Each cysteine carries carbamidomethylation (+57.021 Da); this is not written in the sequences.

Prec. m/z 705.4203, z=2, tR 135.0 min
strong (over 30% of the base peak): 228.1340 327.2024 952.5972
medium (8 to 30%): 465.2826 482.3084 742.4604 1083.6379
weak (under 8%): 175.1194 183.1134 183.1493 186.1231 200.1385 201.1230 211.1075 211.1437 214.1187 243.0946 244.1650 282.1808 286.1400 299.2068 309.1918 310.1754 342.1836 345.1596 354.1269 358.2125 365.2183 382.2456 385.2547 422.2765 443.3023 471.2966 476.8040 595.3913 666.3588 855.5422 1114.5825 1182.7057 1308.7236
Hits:
1. LNVMPIFLPPLR (secure, 99%)
Modifications: none
Error: -0.3 ppm
Intensity explained: 93%
Bond coverage: 9 of 11
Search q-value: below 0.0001
Observed mass: 1408.826 Da
Fragment matches:
| m/z | ion |
|---|---|
| 952.5972 | y(8) |
| 228.1340 | b(2) |
| 327.2024 | b(3) |
| 482.3084 | y(4) |
| 1083.6379 | y(9) |
| 742.4604 | y(6) |
| 465.2826 | y(4)-NH3 |
| 183.1493 | int. PI-CO |
| 358.2125 | int. PIF |
| 1182.7057 | y(10) |
| 595.3913 | y(5) |
| 211.1437 | int. PI |
| 855.5422 | y(7) |
| 211.1075 | b(2)-NH3 |
| 175.1194 | y(1) |
| 471.2966 | int. PIFL |
| 299.2068 | a(3) |
| 214.1187 | int. NV |
| 200.1385 | a(2) |
| 476.8040 | y(8)^2 |
| 186.1231 | int. NV-CO |
| 345.1596 | int. NVM |
| 342.1836 | int. MPI |
| 309.1918 | b(3)-H2O |
| 310.1754 | b(3)-NH3 |
| 385.2547 | y(3) |

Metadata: The sample: organism: Bdellovibrio bacteriovorus; material: cells; extract: whole cell extract; method: Q Exactive, HCD, 120 min gradient. Proteolytic enzyme: trypsin. Which fragmentation method? HCD.